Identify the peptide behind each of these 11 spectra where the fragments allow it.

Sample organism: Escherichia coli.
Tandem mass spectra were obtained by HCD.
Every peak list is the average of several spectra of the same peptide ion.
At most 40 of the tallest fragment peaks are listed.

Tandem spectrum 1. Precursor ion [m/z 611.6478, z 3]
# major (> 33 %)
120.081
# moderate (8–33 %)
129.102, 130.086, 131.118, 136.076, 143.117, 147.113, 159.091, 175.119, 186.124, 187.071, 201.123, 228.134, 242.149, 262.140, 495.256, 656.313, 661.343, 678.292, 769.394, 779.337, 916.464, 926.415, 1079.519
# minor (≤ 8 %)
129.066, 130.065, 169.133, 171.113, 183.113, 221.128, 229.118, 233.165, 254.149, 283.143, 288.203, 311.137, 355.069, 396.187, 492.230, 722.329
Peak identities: Imm-F at 120.081; int. GA at 129.066; Imm-Y at 136.076; int. GL-CO at 143.117; int. GL at 171.113; y_1 at 175.119; b_2 at 187.071; int. IS(+27.99)-CO at 201.123; int. LN at 228.134; int. IS(+27.99) at 229.118; int. LQ at 242.149; y_5-H2O++ at 262.140; int. YF-CO at 283.143; int. YF at 311.137; b_4-H2O at 396.187; b_5-H2O at 495.256; y_6 at 656.313; y_7 at 769.394; y_8 at 916.464; y_9 at 1079.519
Putative peptide: EGLNVLQYFIS(+27.99)THGAR
Confidence in the match: 0.65
Next best: EGLNVLQYFIST(+27.99)HGAR (confidence 0.25)

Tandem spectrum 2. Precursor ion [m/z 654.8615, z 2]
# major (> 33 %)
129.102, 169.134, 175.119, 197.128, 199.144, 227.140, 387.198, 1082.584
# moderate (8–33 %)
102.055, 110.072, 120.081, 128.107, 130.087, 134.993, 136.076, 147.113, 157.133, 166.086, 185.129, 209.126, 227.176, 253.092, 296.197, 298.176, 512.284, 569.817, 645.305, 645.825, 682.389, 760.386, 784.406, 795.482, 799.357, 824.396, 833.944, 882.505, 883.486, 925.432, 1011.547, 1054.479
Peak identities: Imm-E at 102.055; Imm-H at 110.072; y_1-H2O at 129.102; y_1-NH3 at 130.087; y_1 at 147.113; int. IA-CO at 157.133; int. IA at 185.129; a_2 at 199.144; b_2-H2O at 209.126; b_2 at 227.140; b_3 at 298.176; y_4 at 512.284; y_6 at 682.389; y_8 at 882.505; y_9 at 1011.547; y_10 at 1082.584
Putative peptide: (+42.01)-AIAESIGIHVEK
Confidence in the match: 0.99
Next best: -
Cleavages seen: 6 of 11

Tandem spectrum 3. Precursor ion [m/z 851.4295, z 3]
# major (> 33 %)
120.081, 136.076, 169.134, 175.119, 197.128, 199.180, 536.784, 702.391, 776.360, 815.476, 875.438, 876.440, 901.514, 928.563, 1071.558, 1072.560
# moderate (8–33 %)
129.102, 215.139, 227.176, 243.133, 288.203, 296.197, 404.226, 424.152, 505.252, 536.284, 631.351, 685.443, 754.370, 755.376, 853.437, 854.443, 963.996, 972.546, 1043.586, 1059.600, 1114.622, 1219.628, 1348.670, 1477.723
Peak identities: Imm-F at 120.081; a_2 at 129.102; y_1 at 175.119; y_2 at 288.203; y_6 at 685.443; y_8 at 901.514; y_9 at 972.546; y_10 at 1043.586; y_11 at 1114.622
Putative peptide: GVT(+42.01)PVHFDSANDGVAAASEAVNLLR
Confidence in the match: 0.90
Next best: -
Cleavages seen: 7 of 24

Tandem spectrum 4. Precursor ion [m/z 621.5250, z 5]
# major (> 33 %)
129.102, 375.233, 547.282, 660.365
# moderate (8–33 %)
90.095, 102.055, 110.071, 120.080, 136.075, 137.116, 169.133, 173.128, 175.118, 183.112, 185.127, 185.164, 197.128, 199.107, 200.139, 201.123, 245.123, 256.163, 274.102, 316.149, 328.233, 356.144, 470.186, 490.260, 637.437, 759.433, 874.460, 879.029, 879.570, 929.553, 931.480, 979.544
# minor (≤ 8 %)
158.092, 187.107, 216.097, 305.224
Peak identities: Imm-E at 102.055; y_1-NH3 at 158.092; a_2 at 169.133; int. LS-CO at 173.128; y_1 at 175.118; int. LS-H2O at 183.112; b_2 at 197.128; int. TP at 199.107; int. LS at 201.123; int. NT at 216.097; y_2-NH3 at 245.123; int. TGD at 274.102; int. DLS at 316.149; int. PEE at 356.144; y_3 at 375.233; int. PEEN at 470.186; y_4 at 490.260; y_5 at 547.282; y_6 at 660.365; y_7 at 759.433; y_8 at 874.460; y_9 at 931.480
Putative peptide: PVLLEPIM(+15.99)K(+8.01)VEVETPEENTGDVIGDLSR
Confidence in the match: 0.90
Next best: -
Cleavages seen: 9 of 27

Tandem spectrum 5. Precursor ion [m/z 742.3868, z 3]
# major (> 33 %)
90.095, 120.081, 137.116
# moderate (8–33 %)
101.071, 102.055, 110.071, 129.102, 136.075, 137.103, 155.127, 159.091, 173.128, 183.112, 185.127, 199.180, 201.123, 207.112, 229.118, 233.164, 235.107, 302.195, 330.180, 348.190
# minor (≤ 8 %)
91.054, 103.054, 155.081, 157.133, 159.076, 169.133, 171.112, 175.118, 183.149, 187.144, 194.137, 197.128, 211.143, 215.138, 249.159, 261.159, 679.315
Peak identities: Imm-E at 102.055; Imm-H at 110.071; Imm-F at 120.081; y_1-H2O at 137.116; y_1 at 155.127; a_2 at 173.128; b_2-H2O at 183.112; int. GK(+8.01) at 194.137; b_2 at 201.123; int. SF-CO at 207.112; int. ID at 229.118; int. FL-CO at 233.164; int. SF at 235.107; int. FL at 261.159; y_2 at 302.195; b_3-H2O at 330.180; b_3 at 348.190; y_5 at 679.315
Putative peptide: ISFLIDADGK(+8.01)IEHVFDDFK(+8.01)
Confidence in the match: 0.90
Next best: -
Cleavages seen: 5 of 18

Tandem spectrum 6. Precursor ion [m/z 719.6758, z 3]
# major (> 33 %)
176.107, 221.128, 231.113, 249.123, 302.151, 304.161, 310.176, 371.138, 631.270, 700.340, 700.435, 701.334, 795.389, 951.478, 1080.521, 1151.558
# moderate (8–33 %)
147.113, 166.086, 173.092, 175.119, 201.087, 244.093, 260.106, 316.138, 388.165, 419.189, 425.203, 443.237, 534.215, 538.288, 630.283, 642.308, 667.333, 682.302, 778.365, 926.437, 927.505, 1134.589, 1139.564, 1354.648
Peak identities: y_1 at 147.113; y_4-NH3 at 443.237; b_9-H2O at 926.437; y_9 at 927.505; y_11-NH3 at 1139.564
Putative peptide: (+58.01)-GAQNGC(+58.01)IIAGDNPDAALALEK
Confidence in the match: 0.60
Next best: other (confidence 0.40)

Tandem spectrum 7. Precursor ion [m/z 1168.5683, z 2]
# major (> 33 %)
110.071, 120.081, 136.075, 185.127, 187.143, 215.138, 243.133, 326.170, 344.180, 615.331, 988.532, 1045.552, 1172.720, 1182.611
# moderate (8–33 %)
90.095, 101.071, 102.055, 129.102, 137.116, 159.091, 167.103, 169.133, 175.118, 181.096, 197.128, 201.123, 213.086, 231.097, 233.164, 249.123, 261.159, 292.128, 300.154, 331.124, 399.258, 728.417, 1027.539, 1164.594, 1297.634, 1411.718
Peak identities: Imm-E at 102.055; Imm-H at 110.071; Imm-F at 120.081; Imm-Y at 136.075; a_2 at 215.138; b_2 at 243.133; b_3-H2O at 326.170; b_3 at 344.180
Putative peptide: IETLFTN(+0.98)DLDHGPYISETLR(+0.98)
Confidence in the match: 0.60
Next best: other (confidence 0.40)

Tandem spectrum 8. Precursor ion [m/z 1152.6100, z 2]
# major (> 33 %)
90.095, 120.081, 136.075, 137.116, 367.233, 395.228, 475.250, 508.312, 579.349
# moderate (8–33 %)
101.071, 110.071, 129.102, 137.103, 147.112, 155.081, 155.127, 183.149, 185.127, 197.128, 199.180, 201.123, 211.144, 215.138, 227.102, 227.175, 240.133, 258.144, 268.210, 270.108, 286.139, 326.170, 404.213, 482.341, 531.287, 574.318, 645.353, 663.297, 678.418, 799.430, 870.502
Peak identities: Imm-Y at 136.075; y_1-H2O at 137.116; y_1 at 155.127; a_3 at 258.144; y_2 at 268.210; b_3 at 286.139; y_4 at 482.341; b_8-H2O at 663.297; b_9-H2O at 799.430
Putative peptide: GDLPPGSGK(+8.01)PEMYASDLVTLLK(+8.01)
Confidence in the match: 0.60
Next best: other (confidence 0.40)

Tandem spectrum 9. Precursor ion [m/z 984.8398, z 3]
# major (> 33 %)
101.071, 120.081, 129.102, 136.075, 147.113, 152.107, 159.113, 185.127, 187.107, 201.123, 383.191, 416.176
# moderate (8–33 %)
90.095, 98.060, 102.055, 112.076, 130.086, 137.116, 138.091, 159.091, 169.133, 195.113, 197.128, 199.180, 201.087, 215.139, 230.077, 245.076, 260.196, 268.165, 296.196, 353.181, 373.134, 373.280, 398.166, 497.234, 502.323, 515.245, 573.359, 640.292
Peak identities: Imm-Q at 101.071; Imm-E at 102.055; y_1-H2O at 129.102; y_1-NH3 at 130.086; y_1 at 147.113; a_2 at 159.113; b_2 at 187.107; y_2 at 260.196; int. DEQ at 373.134; y_3 at 373.280; b_7-NH3++ at 383.191; b_4-H2O at 398.166; b_4 at 416.176; b_5-H2O at 497.234; y_4 at 502.323; b_5 at 515.245; y_5 at 573.359
Putative peptide: SVNDVK(+68.03)ADEQILDIGDASAQELAEILK
Confidence in the match: 0.90
Next best: -
Cleavages seen: 8 of 26

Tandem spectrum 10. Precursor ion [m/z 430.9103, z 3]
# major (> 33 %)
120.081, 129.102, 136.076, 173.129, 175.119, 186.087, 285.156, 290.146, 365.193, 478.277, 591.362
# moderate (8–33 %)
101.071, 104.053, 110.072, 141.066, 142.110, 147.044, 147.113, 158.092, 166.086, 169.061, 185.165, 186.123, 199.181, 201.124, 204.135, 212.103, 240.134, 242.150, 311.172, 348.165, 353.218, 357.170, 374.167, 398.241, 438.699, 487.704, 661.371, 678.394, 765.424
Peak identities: Imm-Q at 101.071; a_2 at 158.092; b_2-NH3 at 169.061; int. SI-CO at 173.129; y_1 at 175.119; b_2 at 186.087; int. SI at 201.124; int. LQ at 242.150; b_3 at 285.156; y_2-NH3 at 348.165; y_2 at 365.193; b_4 at 398.241; y_3 at 478.277; y_4 at 591.362; y_5-NH3 at 661.371; y_5 at 678.394; y_6 at 765.424
Putative peptide: ANVLQSSILW(+3.99)R
Confidence in the match: 0.99
Next best: -
Cleavages seen: 9 of 10

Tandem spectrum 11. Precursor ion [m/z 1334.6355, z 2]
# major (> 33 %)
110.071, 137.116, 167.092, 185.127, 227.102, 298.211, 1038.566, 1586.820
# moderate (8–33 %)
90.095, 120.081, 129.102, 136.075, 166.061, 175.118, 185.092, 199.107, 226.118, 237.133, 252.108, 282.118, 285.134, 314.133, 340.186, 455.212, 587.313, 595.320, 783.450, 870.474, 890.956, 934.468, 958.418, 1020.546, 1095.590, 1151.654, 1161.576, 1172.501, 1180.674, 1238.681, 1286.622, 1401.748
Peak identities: Imm-H at 110.071; Imm-Y at 136.075; y_8-NH3 at 1020.546
Putative peptide: YSPELDSH(+57.02)GQYSLPASGK(+57.02)YELR(+57.02)
Confidence in the match: 0.25
Next best: YSPELDSHGQYSLPASGK(+57.02)YE(+57.02)LR(+57.02) (confidence 0.05); YSPE(+57.02)LDSHGQYSLPASGK(+57.02)YELR(+57.02) (confidence 0.05); YSPELD(+57.02)SHGQYSLPASGK(+57.02)YELR(+57.02) (confidence 0.05); other (confidence 0.60)